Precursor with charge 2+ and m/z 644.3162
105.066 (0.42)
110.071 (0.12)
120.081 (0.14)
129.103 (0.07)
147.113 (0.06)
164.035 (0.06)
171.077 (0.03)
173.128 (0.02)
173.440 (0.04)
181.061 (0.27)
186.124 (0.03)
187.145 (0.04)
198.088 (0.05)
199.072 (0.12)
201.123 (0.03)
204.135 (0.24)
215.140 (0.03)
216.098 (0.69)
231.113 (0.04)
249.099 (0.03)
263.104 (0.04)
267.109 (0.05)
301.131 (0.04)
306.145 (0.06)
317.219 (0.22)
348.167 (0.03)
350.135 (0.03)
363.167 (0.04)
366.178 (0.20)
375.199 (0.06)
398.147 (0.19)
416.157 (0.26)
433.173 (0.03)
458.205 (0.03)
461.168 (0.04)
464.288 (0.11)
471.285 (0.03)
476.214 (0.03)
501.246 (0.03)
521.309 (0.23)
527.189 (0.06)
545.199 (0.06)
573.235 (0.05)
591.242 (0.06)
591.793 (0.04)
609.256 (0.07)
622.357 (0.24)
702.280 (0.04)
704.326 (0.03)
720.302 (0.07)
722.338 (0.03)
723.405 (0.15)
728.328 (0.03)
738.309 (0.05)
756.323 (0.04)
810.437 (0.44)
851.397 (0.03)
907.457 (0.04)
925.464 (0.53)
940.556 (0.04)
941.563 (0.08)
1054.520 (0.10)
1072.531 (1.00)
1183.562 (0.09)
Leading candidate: SQFDSTTGFLGK (confidence 99%)
Mods: none
Precursor mass error: +2.8 ppm
Share of listed intensity explained: 63%
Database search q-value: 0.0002
From protein: BET1 homolog (BET1, O15155)
Protein positions: 69-80
Taxon: Homo sapiens
Precursor neutral mass: 1286.618 Da
Order taken from the database: S1-Q2
Peak annotations: 120.081 F immonium | 129.103 y1-H2O | 147.113 y1 | 186.124 y2-H2O | 198.088 b2-H2O | 199.072 b2-NH3 | 204.135 y2 | 216.098 b2 | 263.104 int(FD) | 306.145 int(TGF) | 317.219 y3 | 350.135 int(FDS) | 363.167 b3 | 461.168 b4-NH3 | 464.288 y4 | 521.309 y5 | 591.793 y11-H2O²⁺ | 622.357 y6 | 723.405 y7 | 810.437 y8 | 907.457 y9-H2O | 925.464 y9 | 1054.520 y10-H2O | 1072.531 y10 | 1183.562 y11-NH3

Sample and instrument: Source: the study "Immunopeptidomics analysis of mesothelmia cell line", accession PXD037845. Sample source (organism): Homo sapiens. A protease was not used on the sample before the peptides were measured. Recorded on Orbitrap Fusion.